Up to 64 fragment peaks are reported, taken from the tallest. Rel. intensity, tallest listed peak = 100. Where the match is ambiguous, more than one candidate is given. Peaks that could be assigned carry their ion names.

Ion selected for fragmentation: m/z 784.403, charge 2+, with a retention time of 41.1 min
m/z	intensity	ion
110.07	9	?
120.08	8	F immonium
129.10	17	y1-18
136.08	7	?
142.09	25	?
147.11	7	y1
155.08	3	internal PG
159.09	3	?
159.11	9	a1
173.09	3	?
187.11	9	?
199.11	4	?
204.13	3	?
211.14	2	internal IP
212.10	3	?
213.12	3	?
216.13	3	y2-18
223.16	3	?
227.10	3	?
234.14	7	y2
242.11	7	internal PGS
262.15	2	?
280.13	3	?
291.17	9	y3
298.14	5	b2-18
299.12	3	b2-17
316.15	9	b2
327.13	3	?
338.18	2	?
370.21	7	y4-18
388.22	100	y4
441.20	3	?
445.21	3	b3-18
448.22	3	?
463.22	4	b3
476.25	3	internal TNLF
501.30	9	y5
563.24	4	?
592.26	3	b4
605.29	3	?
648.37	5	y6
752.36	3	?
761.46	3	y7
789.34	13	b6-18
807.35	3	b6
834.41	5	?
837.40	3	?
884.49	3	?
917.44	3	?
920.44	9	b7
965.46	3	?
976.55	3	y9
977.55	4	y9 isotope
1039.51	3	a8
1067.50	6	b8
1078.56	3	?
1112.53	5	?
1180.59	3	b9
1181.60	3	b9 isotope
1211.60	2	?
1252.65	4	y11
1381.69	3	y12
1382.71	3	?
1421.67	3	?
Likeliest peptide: K[Carboxymethyl]EFETNLFIPGSK (0.75)
Measured neutral mass: 1566.791 Da

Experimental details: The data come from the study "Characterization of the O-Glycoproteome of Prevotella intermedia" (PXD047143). Sample species: Prevotella intermedia ATCC 25611 = DSM 20706. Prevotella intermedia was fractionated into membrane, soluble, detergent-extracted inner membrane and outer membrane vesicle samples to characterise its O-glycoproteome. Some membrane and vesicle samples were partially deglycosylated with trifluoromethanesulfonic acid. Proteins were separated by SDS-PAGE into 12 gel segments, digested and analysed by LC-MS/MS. Conditions of this sample: strain: ATCC 25611. Peptides were produced with trypsin as the protease. The experiment used Orbitrap Fusion Lumos as its mass spectrometer.